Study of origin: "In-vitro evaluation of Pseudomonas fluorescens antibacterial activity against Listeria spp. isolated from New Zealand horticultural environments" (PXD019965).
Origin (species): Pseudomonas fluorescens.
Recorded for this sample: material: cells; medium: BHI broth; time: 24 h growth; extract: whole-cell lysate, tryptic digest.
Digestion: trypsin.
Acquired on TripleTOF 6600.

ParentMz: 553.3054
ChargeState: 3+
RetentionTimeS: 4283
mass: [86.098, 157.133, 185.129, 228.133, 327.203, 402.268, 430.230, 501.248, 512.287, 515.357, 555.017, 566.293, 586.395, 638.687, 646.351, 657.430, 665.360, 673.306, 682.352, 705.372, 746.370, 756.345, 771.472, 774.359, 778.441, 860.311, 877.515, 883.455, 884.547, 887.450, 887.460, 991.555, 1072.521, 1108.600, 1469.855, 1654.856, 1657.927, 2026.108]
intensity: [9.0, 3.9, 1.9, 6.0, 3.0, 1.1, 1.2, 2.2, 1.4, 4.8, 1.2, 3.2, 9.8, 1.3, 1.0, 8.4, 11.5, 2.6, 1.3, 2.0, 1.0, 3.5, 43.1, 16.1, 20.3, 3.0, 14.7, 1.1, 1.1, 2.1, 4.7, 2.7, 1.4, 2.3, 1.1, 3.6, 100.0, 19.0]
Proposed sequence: AM[Oxidation]RPSNTLNAAIAALK
Assignment confidence: strong, 90%
Lower-ranked matches: none
PTMs: oxidation on M2 | Molecular formula: C70H124N22O22S | Mass error: -2.3 ppm | Intensity explained: 34% | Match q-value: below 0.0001 | Precursor neutral mass: 1656.894 Da
Labelled peaks: immonium L/I at 86.098; int(AAIA) at 327.203; y4 at 402.268; b9++ at 501.248; y5 at 515.357; y6 at 586.395; y7 at 657.430; b6 at 673.306; b7-H2O at 756.345; y8 at 771.472; b7 at 774.359; y9 at 884.547; b8 at 887.450; b10 at 1072.521